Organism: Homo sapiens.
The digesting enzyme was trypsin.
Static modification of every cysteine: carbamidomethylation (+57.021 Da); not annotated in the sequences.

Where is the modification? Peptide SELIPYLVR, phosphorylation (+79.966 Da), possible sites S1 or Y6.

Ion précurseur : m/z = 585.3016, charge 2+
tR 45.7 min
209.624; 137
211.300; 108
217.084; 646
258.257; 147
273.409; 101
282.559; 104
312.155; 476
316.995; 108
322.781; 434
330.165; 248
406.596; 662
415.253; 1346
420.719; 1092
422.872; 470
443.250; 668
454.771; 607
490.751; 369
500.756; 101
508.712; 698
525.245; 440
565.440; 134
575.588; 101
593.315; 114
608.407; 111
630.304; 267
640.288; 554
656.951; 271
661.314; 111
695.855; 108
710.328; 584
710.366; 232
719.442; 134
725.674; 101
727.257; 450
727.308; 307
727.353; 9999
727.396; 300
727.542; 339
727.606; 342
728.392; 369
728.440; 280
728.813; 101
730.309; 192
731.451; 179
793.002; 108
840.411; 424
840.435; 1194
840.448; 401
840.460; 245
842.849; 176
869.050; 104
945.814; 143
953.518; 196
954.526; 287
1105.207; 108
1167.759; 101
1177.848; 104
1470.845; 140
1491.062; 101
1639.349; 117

Y6 is the site: SELIPY(ph)LVR. Y6 fits y6^2+ at 420.719, y5 at 727.353 and y6 at 840.435; the alternative, S1, fails to.

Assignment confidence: almost certain, 99%
Peak labels: b2 217.084, b3-H2O 312.155, b3 330.165, a4 415.253, y6^2+ 420.719, b4 443.250, y4 630.304, y5-NH3 710.328, y5 727.353, y6 840.435, y7 953.518